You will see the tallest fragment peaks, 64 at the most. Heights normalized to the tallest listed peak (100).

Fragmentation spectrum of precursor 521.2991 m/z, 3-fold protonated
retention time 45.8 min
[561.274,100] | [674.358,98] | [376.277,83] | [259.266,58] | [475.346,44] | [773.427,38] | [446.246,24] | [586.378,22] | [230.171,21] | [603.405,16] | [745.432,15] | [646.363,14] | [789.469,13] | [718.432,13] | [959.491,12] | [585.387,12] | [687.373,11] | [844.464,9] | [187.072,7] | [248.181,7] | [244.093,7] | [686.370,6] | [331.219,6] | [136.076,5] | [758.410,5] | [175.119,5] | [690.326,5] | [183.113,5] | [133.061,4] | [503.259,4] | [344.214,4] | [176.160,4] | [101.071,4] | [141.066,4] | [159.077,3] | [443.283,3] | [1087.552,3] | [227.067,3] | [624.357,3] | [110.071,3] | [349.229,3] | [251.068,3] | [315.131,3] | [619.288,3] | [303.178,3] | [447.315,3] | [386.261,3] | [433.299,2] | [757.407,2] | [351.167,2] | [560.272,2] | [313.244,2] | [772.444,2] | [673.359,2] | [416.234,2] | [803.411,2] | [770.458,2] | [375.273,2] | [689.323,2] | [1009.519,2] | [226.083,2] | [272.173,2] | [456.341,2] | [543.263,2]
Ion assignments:
376.277  y1 +K(tmt)
475.346  y2 +V
603.405  y3 +Q
718.432  y4 +D
789.469  y5 +A
331.219  b1 +(tmt)-T
446.246  b2 +N(deam)
561.274  b3 +D
674.358  b4 +L
773.427  b5 +V
844.464  b6 +A
959.491  b7 +D
1087.552  b8 +Q
586.378  y3-NH3
772.444  y5-NH3
543.263  b3-H2O
646.363  a4
745.432  a5
159.077  AD-CO internal
187.072  AD internal
244.093  DQ internal
315.131  ADQ internal
101.071  imm. Q
230.171  intact tag
Best candidate: (tmt)-TN(deam)DLVADQVK(tmt) (prob. 0.99)
Elemental formula: C62[13C]8H118N14[15N]2O23
Calculated monoisotopic mass: 1560.8765 Da
Mass error: -0.6 ppm
Explained intensity: 74%
Backbone bonds with an ion: 9 of 9
Source protein: Triosephosphate isomerase (tpiA, P27876)
Organism: Bacillus subtilis
Precursor neutral mass: 1560.875 Da
Residues whose order the peaks leave open: none

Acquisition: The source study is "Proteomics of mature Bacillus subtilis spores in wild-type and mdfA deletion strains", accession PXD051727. The sample under study is from Bacillus subtilis PY79. Conditions of this sample: strain: PY79; material: mature spores; extract: high pH reversed-phase peptide fraction; fraction: 1. Digested with trypsin. The instrument was Orbitrap Fusion.